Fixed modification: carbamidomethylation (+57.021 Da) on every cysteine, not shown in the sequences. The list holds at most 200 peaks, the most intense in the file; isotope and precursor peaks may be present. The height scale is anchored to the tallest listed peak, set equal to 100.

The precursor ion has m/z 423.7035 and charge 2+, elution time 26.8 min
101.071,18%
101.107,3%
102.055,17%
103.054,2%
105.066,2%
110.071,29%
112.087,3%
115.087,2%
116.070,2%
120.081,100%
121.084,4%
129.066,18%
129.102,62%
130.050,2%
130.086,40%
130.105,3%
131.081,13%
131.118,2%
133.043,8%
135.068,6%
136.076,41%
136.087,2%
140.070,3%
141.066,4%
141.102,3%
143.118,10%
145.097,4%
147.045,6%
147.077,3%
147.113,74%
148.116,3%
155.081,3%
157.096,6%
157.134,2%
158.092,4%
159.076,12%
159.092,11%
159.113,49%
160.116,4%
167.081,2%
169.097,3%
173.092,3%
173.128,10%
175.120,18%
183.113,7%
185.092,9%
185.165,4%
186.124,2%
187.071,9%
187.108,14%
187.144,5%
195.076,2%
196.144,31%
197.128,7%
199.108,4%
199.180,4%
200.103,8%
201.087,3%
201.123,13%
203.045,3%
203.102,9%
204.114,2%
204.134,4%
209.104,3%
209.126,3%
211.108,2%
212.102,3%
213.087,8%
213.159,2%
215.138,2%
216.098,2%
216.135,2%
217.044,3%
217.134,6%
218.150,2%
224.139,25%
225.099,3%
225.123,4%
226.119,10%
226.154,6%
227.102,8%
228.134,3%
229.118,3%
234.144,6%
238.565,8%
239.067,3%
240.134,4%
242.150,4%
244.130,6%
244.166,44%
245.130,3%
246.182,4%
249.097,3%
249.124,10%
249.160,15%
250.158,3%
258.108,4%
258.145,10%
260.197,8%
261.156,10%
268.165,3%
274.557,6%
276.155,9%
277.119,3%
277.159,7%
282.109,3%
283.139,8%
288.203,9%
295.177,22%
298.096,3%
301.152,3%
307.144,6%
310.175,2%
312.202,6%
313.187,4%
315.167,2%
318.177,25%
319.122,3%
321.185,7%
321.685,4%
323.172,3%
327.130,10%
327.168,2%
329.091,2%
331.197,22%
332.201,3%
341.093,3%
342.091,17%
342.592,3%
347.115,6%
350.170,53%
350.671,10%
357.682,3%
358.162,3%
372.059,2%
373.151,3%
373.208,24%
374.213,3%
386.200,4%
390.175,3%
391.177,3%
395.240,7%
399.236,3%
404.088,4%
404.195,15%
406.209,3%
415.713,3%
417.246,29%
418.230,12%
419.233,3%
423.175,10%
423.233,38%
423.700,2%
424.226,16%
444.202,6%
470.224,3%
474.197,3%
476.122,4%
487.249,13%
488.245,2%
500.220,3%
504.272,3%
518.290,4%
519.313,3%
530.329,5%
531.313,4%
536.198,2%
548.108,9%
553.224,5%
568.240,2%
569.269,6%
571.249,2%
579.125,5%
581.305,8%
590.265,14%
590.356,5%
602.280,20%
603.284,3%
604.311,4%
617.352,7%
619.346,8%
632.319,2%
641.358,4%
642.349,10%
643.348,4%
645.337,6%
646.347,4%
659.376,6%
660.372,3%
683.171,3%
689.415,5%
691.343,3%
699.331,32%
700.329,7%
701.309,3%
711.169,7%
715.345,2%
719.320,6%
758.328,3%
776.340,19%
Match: FPDNPEK (very strong)
PTMs: none
Chemical formula: C38H55N9O13
Theoretical neutral mass: 845.3919 Da
Precursor mass error: +0.6 ppm
Intensity explained: 30%
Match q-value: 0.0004
Observed mass: 845.392 Da
Order not shown by the fragments: none
Peak labels:
m/z 101.11: K immonium
m/z 102.06: E immonium
m/z 120.08: F immonium
m/z 121.08: F immonium M+1
m/z 129.10: y1-H2O
m/z 130.09: y1-NH3
m/z 130.11: y1-H2O M+1
m/z 147.11: y1
m/z 148.12: y1 M+1
m/z 217.13: a2
m/z 244.13: y4++
m/z 245.13: b2
m/z 258.15: y2-H2O
m/z 276.16: y2
m/z 327.13: internal PDN
m/z 350.17: y6++
m/z 350.67: y6++ M+1
m/z 373.21: y3
m/z 374.21: y3 M+1
m/z 423.70: p++
m/z 470.22: y4-NH3
m/z 474.20: b4
m/z 487.25: y4
m/z 553.22: internal PDNPE
m/z 571.25: b5
m/z 602.28: y5
m/z 603.28: y5 M+1
m/z 699.33: y6
m/z 700.33: y6 M+1

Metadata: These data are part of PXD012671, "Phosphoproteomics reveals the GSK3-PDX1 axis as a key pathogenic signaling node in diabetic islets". The study's record names Homo sapiens and Mus musculus. Sample details: material: pancreatic islets. Cleavage enzyme: trypsin. Instrument and fragmentation method: Q Exactive, HCD.